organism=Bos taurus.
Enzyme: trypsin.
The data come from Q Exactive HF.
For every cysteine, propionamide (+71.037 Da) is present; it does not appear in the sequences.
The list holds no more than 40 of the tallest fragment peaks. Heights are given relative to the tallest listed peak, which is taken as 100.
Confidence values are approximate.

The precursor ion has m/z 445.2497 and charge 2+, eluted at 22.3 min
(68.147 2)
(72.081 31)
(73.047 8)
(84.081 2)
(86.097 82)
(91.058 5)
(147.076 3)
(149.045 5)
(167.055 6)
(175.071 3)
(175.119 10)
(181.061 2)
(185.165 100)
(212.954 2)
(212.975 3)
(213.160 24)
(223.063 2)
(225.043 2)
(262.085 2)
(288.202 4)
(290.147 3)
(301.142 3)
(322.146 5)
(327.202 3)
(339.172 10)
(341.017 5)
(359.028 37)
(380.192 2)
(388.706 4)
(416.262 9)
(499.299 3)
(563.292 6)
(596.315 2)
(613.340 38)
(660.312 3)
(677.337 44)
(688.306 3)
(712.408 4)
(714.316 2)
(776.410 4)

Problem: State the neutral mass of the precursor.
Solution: 888.485 Da = 2 × (m/z − 1.00728).

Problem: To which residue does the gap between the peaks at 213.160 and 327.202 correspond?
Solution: Gap of 114.042 observed, consistent with residue mass 114.043 for asparagine (N).

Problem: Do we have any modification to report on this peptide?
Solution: Reportable modification: yes; oxidation on M4.

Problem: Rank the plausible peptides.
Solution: LVNM[+15.9949]QLR [confident, 99%]

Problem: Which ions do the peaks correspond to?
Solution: 185.165 -> a2, 86.097 -> Imm-L/I, 677.337 -> y5, 613.340 -> y5-CH4SO, 72.081 -> Imm-V, 213.160 -> b2, 175.119 -> y1, 339.172 -> y5^2+, 416.262 -> y3, 563.292 -> y4, 288.202 -> y2, 712.408 -> y6-CH4SO, 388.706 -> y6^2+, 776.410 -> y6, 499.299 -> y4-CH4SO, 327.202 -> b3, 660.312 -> y5-NH3, 262.085 -> internal NM[+15.9949], 380.192 -> y6-NH3^2+

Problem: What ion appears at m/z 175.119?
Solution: m/z: 175.119 | Ion: y1 | Description: the last residue (R), charge 1+

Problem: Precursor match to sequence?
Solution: That is an error of -0.3 ppm, since the calculated m/z is 445.2498.

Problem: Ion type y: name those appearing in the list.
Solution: y1, y2, y3, y4, y5 and y6.

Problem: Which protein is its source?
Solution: Ferritin light chain (FTL, O46415), residues 20 to 26; it is shared, with other genes numbering 8.